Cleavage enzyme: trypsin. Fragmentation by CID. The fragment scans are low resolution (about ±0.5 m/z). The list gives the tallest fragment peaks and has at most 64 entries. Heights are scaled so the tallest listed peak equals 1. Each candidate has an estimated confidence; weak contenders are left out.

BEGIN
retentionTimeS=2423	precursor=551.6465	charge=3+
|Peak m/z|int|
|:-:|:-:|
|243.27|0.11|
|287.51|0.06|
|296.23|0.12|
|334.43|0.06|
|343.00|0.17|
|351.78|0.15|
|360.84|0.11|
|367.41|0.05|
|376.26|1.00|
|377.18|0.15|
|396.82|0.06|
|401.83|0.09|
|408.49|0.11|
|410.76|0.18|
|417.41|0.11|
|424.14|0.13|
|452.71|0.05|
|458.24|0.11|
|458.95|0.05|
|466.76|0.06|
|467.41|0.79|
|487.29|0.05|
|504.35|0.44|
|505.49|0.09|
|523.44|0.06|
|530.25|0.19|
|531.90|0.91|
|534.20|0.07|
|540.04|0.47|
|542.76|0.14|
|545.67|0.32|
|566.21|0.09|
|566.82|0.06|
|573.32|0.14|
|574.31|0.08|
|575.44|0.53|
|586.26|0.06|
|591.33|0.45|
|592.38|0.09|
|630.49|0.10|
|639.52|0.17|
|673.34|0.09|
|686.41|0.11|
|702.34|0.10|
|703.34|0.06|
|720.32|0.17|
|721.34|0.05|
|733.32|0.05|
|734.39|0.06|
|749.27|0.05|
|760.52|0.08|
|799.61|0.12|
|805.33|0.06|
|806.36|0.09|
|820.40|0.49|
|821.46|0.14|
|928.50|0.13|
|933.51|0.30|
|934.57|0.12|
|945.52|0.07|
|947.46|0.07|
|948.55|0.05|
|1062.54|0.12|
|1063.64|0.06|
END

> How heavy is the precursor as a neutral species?
1651.918 Da; that is (m/z − 1.00728) times 3.

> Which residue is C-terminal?
Lysine, i.e. K.

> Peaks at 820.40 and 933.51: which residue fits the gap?
The residue matching the gap of 113.11 is leucine or isoleucine (L/I), residue mass 113.08.

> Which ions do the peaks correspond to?
376.26: y1 +K[+229.1629] | 504.35: y2 +Q | 591.33: y3 +S | 296.23: y3(2+) | 720.32: y4 +E | 360.84: y4(2+) | 417.41: y5(2+) +L | 534.20: y7(2+) +SF | 586.26: b3 +[+229.1629]-ELN | 673.34: b4 +S | 820.40: b5 +F | 410.76: b5(2+) | 933.51: b6 +L | 467.41: b6(2+) | 1062.54: b7 +E | 531.90: b7(2+) | 575.44: b8(2+) +S | 487.29: y2-NH3 | 573.32: y3-H2O | 702.34: y4-H2O | 401.83: b5-H2O(2+) | 458.24: b6-H2O(2+) | 630.49: b9-H2O(2+) | 639.52: b9(2+) or y9-NH3(2+) | 545.67: precursor-H2O(3+) | 377.18: y1 M+1 | 505.49: y2 M+1 | 592.38: y3 M+1 | 721.34: y4 M+1 | 821.46: b5 M+1 | 934.57: b6 M+1 | 1063.64: b7 M+1

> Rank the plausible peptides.
[+229.1629]-ELNSFLESQK[+229.1629] (99%)